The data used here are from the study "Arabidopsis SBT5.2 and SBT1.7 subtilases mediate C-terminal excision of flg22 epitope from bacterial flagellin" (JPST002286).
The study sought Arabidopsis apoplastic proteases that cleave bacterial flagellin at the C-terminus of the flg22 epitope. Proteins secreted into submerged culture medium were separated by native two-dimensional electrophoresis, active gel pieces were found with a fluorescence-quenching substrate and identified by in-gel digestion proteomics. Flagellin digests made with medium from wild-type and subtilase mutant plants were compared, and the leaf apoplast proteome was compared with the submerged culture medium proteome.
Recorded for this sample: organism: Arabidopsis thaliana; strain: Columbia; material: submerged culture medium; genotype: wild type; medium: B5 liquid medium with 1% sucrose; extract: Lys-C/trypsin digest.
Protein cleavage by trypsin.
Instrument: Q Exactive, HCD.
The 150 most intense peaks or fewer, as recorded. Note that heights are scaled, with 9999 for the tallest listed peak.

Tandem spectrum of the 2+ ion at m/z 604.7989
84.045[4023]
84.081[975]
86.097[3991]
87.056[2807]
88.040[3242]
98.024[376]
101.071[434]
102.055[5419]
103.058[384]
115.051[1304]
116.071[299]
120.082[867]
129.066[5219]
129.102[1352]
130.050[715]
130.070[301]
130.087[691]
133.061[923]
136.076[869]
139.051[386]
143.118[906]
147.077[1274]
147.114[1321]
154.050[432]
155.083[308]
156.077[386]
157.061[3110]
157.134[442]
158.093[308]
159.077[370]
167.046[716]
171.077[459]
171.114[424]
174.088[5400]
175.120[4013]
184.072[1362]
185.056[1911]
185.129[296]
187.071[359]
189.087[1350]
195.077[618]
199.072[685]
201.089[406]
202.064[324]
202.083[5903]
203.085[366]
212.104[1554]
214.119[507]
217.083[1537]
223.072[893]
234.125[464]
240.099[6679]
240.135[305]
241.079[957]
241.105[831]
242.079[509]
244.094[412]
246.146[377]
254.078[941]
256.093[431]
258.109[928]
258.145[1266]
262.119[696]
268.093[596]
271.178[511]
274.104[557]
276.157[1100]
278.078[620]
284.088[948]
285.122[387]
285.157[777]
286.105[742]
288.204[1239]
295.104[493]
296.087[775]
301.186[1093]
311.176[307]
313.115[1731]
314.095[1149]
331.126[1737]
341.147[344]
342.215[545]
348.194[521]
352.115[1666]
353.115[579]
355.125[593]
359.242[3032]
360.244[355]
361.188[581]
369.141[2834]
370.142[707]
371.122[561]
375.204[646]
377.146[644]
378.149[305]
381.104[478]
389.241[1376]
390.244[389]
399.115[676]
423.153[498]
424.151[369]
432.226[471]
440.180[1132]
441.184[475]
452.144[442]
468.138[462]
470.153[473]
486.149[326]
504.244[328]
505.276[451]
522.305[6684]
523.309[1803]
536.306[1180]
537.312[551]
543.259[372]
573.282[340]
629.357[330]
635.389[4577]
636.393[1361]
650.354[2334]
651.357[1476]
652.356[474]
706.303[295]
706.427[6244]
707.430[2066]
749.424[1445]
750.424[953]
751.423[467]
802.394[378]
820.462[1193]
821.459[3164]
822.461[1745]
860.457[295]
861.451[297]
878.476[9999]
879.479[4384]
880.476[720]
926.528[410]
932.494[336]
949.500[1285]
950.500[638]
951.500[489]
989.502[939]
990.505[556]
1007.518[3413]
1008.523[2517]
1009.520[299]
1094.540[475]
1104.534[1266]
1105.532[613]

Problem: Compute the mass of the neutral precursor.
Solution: 1207.583 Da, from (m/z − 1.00728) × 2.

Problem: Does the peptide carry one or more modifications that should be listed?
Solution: Nope.

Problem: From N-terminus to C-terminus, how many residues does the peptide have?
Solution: 11 amino acid residues.

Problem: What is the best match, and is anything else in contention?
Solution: NSEGDALYALR, 99%

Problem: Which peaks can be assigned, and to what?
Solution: y1 +R at 175.120, y2 +L at 288.204, y3 +A at 359.242, y4 +Y at 522.305, y5 +L at 635.389, y6 +A at 706.427, y7 +D at 821.459, y8 +G at 878.476, y9 +E at 1007.518, b2 +NS at 202.083, b3 +E at 331.126, y1-NH3 at 158.093, y2-NH3 at 271.178, y3-NH3 at 342.215, y4-NH3 at 505.276, y8-H2O at 860.457, y8-NH3 at 861.451, y9-H2O at 989.502, b2-H2O at 184.072, b2-NH3 at 185.056, b3-H2O at 313.115, b3-NH3 at 314.095, b4-NH3 at 371.122, b5-NH3 at 486.149, a1 at 87.056, a2 at 174.088, internal AL-CO at 157.134, internal EG-CO at 159.077, internal AL at 185.129, internal EG at 187.071, internal SE-CO at 189.087, internal SE-H2O at 199.072, internal SE at 217.083, internal GDA at 244.094, internal SEG-H2O at 256.093, internal SEG at 274.104, internal ALY at 348.194, imm(E-H2O) at 84.045, imm(L/I) at 86.097, imm(D) at 88.040, imm(E) at 102.055, imm(Y) at 136.076, imm(E) iso1 at 103.058, b2 iso1 at 203.085, y3 iso1 at 360.244, y4 iso1 at 523.309, y5 iso1 at 636.393, y6 iso1 at 707.430, y7 iso1 at 822.461, y8 iso1 at 879.479, y8 iso2 at 880.476, y9-H2O iso1 at 990.505, y9 iso1 at 1008.523, y9 iso2 at 1009.520

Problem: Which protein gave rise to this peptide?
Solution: Leucine-rich repeat protein 1 (LRR1, Q9FPJ5, Arabidopsis thaliana), residues 28 to 38 (shared; other genes: 3).

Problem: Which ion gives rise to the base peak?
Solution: Assignment for m/z 878.476: y8, i.e. the last 8 residues (GDALYALR), charge 1+.

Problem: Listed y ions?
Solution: y1, y2, y3, y4, y5, y6, y7, y8 and y9.

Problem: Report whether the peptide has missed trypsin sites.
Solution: Count: 0.